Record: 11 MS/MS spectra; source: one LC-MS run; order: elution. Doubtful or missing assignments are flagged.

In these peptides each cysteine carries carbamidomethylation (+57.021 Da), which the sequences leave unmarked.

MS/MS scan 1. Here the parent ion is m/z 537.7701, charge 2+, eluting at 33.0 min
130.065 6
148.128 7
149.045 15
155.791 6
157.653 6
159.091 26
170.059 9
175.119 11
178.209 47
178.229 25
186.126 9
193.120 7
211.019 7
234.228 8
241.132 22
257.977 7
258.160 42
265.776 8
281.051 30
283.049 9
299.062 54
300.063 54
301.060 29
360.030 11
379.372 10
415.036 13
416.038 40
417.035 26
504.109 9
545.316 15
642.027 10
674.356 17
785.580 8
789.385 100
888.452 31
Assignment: WVDEK(+114.04)QR (very high)
Modified residues: a diglycine remnant of ubiquitin on K5
Chemical formula: C46H71N15O15
Source protein: E3 ubiquitin-protein ligase MARCHF5 (MARCHF5, Q9NX47)
Observed mass: 1073.526 Da
Assignments: W immonium (159.091), y1 (175.119), a2 (258.160), y3 (545.316), y4 (674.356), y5 (789.385), y6 (888.452)

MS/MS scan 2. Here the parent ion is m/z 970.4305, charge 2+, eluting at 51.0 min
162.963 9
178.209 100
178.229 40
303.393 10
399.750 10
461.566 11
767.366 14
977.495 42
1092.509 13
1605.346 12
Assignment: GGSDDSSK(+114.04)DPIDVNYEK (low)
Observed mass: 1938.846 Da
Assignments: y6 (767.366), y8 (977.495), y9 (1092.509)

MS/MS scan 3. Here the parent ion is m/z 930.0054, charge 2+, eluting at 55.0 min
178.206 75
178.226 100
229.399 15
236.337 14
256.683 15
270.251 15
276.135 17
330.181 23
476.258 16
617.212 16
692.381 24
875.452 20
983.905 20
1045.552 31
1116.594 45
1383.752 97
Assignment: ISFQPAVAGIKGDK(+114.04)ADK (low) / ISFQPAVAGIK(+114.04)GDKADK (low)
Positional isomers that this scan does not fully resolve.
Source protein: Integral membrane protein 2C (ITM2C, Q9NQX7)
Observed mass: 1857.996 Da
Assignments for the first candidate: int FQ (276.135), b3-H2O (330.181), y13++ (692.381), y7 (875.452), y9 (1045.552), y10 (1116.594), y13 (1383.752)

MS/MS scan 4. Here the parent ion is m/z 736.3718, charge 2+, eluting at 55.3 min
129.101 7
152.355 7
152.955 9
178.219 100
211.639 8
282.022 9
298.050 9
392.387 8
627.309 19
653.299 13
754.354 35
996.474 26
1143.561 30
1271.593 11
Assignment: VTQFK(+114.04)TMEFAR (high)
Modified residues: a diglycine remnant of ubiquitin on K5
Chemical formula: C65H102N18O19S
Observed mass: 1470.729 Da
Assignments: y9-H2O++ (627.309), y5 (653.299), y6 (754.354), y7 (996.474), y8 (1143.561)

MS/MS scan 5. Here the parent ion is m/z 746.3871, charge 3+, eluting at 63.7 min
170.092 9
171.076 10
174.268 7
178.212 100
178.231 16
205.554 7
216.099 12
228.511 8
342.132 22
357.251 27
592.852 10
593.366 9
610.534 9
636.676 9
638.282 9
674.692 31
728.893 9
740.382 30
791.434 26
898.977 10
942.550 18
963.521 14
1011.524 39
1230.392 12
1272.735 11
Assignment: QSPEDVYFSK(+114.04)SEQLKPLK (high) / QSPEDVYFSKSEQLK(+114.04)PLK (very low)
Positional isomers that this scan does not fully resolve.
Modified residues: a diglycine remnant of ubiquitin on K10
Chemical formula: C100H157N25O33
Source protein: Ephrin type-A receptor 2 (EPHA2, P29317)
Observed mass: 2236.139 Da
Assignments for the first candidate: b2 (216.099), y3 (357.251), y9++ (592.852), b6-H2O (638.282), y16+++ (674.692), precursor-H2O+++ (740.382), y12++ (791.434), y8 (942.550), y16++ (1011.524)

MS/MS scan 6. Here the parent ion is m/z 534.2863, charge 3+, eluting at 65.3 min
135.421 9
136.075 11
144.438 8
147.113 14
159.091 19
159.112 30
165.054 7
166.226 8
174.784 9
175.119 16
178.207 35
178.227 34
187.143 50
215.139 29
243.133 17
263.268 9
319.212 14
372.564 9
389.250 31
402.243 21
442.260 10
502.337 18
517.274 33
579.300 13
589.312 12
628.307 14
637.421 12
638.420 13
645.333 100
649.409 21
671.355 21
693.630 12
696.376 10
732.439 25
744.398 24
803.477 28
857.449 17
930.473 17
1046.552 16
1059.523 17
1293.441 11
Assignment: SVK(+114.04)LEWVQDNIR (very high)
Modified residues: a diglycine remnant of ubiquitin on K3
Chemical formula: C70H113N21O22
Source protein: Pre-mRNA-processing factor 6 (PRPF6, O94906)
Observed mass: 1599.837 Da
Assignments: W immonium (159.091), a2 (159.112), y1 (175.119), y3 (402.243), y4 (517.274), y5-NH3 (628.307), y5 (645.333), y6 (744.398), b6 (857.449), y7 (930.473), y8 (1059.523)

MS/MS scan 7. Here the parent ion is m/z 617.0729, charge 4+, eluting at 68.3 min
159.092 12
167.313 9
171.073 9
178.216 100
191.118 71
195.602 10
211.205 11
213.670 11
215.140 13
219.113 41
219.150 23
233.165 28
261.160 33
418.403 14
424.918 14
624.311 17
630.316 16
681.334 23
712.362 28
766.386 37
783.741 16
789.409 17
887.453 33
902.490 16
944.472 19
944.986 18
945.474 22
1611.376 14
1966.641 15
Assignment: AFLFVNK(+114.04)GLNTDELGQKEEAK (high)
Modified residues: a diglycine remnant of ubiquitin on K7
Chemical formula: C109H173N29O36
Source protein: Spartin (SPART, Q8N0X7)
Observed mass: 2464.262 Da
Assignments: a2 (191.118), b2 (219.113), y11++ (624.311), y12++ (681.334), y14++ (766.386), y7 (789.409), y15++ (887.453), y8 (902.490), y16++ (944.472)

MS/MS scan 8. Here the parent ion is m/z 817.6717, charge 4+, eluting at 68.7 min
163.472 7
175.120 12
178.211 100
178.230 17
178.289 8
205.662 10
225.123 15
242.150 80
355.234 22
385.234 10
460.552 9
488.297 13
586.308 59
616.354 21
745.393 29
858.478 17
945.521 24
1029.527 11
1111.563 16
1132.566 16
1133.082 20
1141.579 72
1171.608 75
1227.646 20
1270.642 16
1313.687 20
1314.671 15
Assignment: IQIASESSGIPERPCVLTGTPESIEQAK(+114.04)R (high)
Modified residues: a diglycine remnant of ubiquitin on K28
Chemical formula: C137H231N41O49S
Source protein: Far upstream element-binding protein 3 (FUBP3, Q96I24)
Observed mass: 3266.658 Da
Assignments: y1 (175.120), b2-NH3 (225.123), b2 (242.150), b3 (355.234), y3 (488.297), y9++ (586.308), y4 (616.354), y5 (745.393), y6 (858.478), y7 (945.521), y19-H2O++ (1132.566), y19-NH3++ (1133.082), y19++ (1141.579), y9 (1171.608), y23++ (1313.687)

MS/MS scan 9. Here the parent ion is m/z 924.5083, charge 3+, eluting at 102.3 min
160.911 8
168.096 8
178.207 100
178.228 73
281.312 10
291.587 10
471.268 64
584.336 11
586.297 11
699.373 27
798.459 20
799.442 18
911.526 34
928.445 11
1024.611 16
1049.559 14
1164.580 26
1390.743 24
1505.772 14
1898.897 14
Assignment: AYVRDPYALDLIDK(+114.04)LLVLDPAQR (high)
Modified residues: a diglycine remnant of ubiquitin on K14
Chemical formula: C126H203N33O37
Source protein: Cyclin-dependent kinase 9 (CDK9, P50750)
Observed mass: 2770.503 Da
Assignments: y4 (471.268), y5 (586.297), y6 (699.373), y7 (798.459), y8 (911.526), y9 (1024.611), b9 (1049.559), b10 (1164.580), b12 (1390.743), b13 (1505.772)

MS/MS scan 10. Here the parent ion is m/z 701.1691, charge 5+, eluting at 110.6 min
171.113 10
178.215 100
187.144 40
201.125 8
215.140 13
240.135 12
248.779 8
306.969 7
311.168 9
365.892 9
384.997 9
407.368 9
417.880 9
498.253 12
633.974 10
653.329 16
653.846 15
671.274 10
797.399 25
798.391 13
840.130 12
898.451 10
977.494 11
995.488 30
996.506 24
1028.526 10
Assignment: TLQAAAFLDFLWHNMKLPVPAAAPTPWETHK (low)
Observed mass: 3500.809 Da
Assignments: a2 (187.144), b2 (215.140), int PAA (240.135), y8++ (498.253), y12++ (653.329), y6 (797.399), y7 (898.451), y8-H2O (977.494), y8 (995.488)

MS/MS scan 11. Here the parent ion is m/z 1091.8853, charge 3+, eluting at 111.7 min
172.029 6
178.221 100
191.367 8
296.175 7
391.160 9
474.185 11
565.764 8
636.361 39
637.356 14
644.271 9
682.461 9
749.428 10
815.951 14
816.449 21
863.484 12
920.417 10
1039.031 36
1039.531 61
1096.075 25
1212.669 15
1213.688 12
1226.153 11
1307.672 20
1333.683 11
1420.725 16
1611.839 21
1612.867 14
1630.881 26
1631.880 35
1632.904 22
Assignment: NEFGNVYLFLPSMMPIGCVQLNLPNLHR (high)
Modified residues: only the fixed ones
Chemical formula: C148H229N39O39S3
Source protein: DNA repair protein complementing XP-C cells (XPC, Q01831)
Observed mass: 3272.634 Da
Assignments: b3 (391.160), y5 (636.361), b6-NH3 (644.271), y6 (749.428), y14++ (815.951), y14++ 13C (816.449), y7 (863.484), b8-NH3 (920.417), y18++ (1039.031), y18++ 13C (1039.531), y12 (1420.725), y14 (1630.881), y14 13C (1631.880)

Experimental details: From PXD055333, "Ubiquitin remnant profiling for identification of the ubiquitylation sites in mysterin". The sample analysed here came from Homo sapiens. Proteins were cut into peptides with trypsin. Acquisition: HCD on Orbitrap Fusion Lumos.